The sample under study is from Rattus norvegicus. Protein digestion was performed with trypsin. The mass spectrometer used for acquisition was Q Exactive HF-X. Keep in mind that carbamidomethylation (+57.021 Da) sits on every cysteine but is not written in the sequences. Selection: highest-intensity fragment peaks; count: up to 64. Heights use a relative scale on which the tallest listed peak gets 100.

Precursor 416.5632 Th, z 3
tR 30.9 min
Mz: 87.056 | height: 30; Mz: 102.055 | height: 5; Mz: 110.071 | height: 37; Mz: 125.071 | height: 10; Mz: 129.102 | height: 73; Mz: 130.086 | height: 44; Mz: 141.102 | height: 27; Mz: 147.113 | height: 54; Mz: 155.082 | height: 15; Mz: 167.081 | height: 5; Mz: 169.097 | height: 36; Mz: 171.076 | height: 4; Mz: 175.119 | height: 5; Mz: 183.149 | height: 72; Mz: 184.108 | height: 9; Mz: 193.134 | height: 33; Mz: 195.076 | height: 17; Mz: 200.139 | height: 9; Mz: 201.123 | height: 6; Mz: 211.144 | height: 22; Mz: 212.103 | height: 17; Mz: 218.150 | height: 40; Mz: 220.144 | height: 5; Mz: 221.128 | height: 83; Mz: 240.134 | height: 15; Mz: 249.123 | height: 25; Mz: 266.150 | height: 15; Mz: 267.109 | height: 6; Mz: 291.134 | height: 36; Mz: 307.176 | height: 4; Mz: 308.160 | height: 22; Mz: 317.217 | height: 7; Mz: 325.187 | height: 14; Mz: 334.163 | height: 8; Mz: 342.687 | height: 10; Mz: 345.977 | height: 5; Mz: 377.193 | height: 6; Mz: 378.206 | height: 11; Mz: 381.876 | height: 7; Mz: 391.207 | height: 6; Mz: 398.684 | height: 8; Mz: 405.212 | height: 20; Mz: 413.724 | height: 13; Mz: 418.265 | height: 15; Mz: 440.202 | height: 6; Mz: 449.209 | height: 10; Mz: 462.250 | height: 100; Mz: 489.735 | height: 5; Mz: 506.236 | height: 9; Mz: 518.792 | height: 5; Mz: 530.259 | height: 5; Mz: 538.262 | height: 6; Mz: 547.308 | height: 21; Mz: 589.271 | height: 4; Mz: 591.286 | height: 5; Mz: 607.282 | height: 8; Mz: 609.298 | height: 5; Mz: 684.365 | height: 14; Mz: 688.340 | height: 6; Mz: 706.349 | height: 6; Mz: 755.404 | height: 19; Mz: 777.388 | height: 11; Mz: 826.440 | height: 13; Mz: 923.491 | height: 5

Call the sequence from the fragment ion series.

Precursor: m/z 416.5632; charge: 3+; neutral mass: 1246.668 Da.

y series, read from the C-terminus, starting from water plus a proton (19.018):
y1 147.113: +128.095 = K
y2 218.150: +71.037 = A
y3 317.217: +99.067 = V
y4 418.265: +101.048 = T
y5 547.308: +129.043 = E
y6 684.365: +137.057 = H
y7 755.404: +71.039 = A
y8 826.440: +71.036 = A
y9 923.491: +97.051 = P
Final y -> MH+: 324.18 = residues not identified by this step

With a proton (1.007) as the starting point, the b ladder from the N-terminus reads:
b2 212.103: +211.096 = a gap (could be N + P, in either order)
b3 325.187: +113.084 = L/I

The steps fix [211.096]LPAAHETVAK, where a mass stands for residues that they leave open. L = Leu or Ile.

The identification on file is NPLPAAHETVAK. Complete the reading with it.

211.096: NP, 211.096 by calculation
Total: 1246.667 Da calculated, 1246.668 Da from the precursor.

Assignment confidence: confident, 99%
Annotated peaks:
mz,ion
87.056,a(1)
102.055,immonium E
110.071,immonium H
129.102,y(1)-18
130.086,y(1)-17
141.102,PA-28 internal
147.113,y(1)
169.097,PA internal
183.149,PL-28 internal
184.108,a(2)
195.076,b(2)-17
200.139,y(2)-18
201.123,y(2)-17
211.144,PL internal
212.103,b(2)
218.150,y(2)
240.134,PAA internal
267.109,HE internal
307.176,b(3)-18
308.160,b(3)-17
317.217,y(3)
325.187,b(3)
342.687,y(6)^2
377.193,PAAH internal
378.206,y(7)^2
405.212,b(4)-17
413.724,y(8)^2
418.265,y(4)
462.250,y(9)^2
506.236,PAAHE internal
518.792,y(10)^2
547.308,y(5)
607.282,PAAHET internal
684.365,y(6)
755.404,y(7)
826.440,y(8)
923.491,y(9)